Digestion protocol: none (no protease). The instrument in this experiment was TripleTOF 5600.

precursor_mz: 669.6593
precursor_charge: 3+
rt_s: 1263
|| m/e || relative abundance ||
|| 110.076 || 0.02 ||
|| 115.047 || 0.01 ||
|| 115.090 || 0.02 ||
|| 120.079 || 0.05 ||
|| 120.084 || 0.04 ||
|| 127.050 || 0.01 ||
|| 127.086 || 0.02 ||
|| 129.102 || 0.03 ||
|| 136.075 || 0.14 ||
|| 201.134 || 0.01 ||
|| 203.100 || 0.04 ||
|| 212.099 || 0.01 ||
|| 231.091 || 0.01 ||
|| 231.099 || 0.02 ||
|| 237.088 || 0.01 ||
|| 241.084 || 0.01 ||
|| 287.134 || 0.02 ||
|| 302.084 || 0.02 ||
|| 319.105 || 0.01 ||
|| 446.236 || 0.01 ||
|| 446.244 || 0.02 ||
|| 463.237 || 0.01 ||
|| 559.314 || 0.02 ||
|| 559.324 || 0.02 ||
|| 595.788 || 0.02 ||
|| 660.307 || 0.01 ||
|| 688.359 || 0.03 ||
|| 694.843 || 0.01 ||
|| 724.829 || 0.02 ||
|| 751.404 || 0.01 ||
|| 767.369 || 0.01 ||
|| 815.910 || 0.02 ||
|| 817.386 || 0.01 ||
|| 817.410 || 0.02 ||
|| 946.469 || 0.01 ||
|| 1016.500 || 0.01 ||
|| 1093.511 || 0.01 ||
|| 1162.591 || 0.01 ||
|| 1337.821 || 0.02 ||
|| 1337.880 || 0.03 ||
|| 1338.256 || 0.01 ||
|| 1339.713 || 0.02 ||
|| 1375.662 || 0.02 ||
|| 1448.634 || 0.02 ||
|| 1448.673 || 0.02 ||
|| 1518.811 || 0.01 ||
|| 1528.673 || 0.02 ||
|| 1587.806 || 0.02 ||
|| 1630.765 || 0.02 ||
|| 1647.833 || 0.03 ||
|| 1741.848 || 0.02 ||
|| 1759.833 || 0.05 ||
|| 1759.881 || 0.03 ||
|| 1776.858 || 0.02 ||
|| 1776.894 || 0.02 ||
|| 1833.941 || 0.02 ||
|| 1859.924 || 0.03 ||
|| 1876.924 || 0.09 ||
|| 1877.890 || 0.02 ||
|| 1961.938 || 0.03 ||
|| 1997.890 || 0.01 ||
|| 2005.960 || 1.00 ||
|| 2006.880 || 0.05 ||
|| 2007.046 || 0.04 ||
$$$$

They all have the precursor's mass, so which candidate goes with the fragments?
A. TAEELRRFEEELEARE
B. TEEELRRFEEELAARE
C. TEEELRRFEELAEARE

Answer: B

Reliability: probable, 90%
Annotation:
- 120.08: imm(F)
- 203.10: a2
- 231.10: b2
- 287.13: y2-NH3
- 446.24: y4
- 559.32: y5
- 595.79: b9^2+
- 660.31: b10^2+
- 688.36: y6
- 694.84: y11-NH3^2+
- 724.83: b11^2+
- 751.40: y12-NH3^2+
- 815.91: y13-NH3^2+
- 817.41: y7
- 1093.51: y9
- 1448.67: b11
- 1518.81: y12
- 1647.83: y13
- 1759.88: y14-NH3
- 1776.89: y14
- 1859.92: b15